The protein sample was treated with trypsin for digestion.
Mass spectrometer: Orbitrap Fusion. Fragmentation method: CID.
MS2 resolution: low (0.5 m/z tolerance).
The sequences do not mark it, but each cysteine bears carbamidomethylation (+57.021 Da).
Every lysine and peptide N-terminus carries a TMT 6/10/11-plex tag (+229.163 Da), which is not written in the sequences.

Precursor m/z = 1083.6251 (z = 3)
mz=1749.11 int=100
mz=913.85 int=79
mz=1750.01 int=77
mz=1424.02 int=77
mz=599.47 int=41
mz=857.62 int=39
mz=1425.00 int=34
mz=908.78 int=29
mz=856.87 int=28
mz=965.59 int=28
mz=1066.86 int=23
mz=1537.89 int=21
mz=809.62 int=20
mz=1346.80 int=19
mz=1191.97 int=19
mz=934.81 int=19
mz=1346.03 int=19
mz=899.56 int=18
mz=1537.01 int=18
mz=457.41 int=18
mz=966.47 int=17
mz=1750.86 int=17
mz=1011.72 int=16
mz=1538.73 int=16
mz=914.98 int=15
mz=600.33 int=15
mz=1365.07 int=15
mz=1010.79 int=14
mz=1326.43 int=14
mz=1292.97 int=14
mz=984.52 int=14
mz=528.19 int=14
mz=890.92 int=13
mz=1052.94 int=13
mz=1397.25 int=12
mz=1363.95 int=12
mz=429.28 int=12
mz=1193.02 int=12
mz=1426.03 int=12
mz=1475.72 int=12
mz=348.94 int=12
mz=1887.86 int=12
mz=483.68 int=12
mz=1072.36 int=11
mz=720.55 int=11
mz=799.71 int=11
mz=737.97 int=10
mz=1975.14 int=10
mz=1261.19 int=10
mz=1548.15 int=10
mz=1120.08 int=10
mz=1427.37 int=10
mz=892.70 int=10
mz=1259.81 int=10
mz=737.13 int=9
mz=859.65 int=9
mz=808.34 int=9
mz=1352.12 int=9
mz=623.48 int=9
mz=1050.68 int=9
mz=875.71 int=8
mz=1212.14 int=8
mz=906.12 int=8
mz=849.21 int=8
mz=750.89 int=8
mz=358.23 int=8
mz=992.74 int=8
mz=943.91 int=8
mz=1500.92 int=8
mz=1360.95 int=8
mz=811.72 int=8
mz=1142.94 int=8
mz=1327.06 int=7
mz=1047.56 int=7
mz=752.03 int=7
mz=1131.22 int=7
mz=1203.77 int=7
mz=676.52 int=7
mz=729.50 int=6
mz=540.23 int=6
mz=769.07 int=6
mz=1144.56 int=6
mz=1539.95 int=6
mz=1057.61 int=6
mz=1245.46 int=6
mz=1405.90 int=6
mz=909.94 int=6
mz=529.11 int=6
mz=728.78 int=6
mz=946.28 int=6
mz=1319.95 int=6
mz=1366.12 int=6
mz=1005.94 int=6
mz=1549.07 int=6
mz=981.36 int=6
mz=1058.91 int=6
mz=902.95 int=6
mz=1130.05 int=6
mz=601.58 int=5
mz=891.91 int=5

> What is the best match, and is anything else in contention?
AGVAAPLVGLLTAHPDLPTTNPALAEQLLR 0.99

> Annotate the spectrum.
{"1749.11": "y16", "913.85": "b17^2", "1750.01": "y16+i", "1424.02": "y13", "599.47": "b5", "908.78": "b8", "965.59": "b9", "1537.89": "b29^2", "809.62": "b7", "1191.97": "b11", "934.81": "y17-H2O^2", "1346.03": "b13-H2O", "1537.01": "y14", "457.41": "b3", "966.47": "b9+i", "600.33": "b5+i", "1010.79": "y9", "1292.97": "b12", "1397.25": "y27^2", "1363.95": "b13", "1193.02": "b11+i", "799.71": "b15^2", "1261.19": "b24^2", "358.23": "b2", "992.74": "y9-H2O", "943.91": "y17^2", "1500.92": "b14", "1360.95": "b26^2", "1142.94": "y21^2", "1327.06": "y12", "729.50": "y6", "769.07": "y14^2", "1405.90": "y13-H2O", "909.94": "b8+i"}